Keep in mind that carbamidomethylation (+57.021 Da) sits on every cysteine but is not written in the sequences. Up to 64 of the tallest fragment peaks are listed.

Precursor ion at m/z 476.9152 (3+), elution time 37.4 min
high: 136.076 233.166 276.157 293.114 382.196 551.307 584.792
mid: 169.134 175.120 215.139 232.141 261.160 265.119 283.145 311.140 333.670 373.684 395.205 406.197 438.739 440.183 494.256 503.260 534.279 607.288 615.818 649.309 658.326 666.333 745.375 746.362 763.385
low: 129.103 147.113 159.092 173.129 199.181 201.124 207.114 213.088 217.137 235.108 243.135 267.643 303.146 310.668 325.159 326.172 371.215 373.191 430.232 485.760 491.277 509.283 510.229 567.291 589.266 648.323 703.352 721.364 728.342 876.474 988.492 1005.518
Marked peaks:
mz,ion
293.114,b2
136.076,immonium Y
265.119,a2
438.739,y7^2+
649.309,y5
406.197,b3
129.103,y1-18
325.159,y5^2+
430.232,y7-17^2+
147.113,y1
876.474,y7
Match: EYLFKVCARN[Deamidated]K, 75%; alternatively EYLFKVCAR[Deamidated]NK, 10%
These differ only in where the modification sits.
Protein match: Titin (TTN, Q8WZ42)
Position in protein: 14483-14493

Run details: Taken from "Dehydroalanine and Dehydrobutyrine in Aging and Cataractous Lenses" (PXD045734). In terms of species, the sample is from Homo sapiens. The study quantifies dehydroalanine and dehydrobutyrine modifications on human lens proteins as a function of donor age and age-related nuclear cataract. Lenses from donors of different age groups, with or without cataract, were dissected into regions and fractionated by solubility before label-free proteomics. Sample conditions: material: lens fiber cells; extract: urea-insoluble fraction; lens region: inner nucleus. The sample was digested using trypsin. Precursors were fragmented using HCD; instrument: Q Exactive.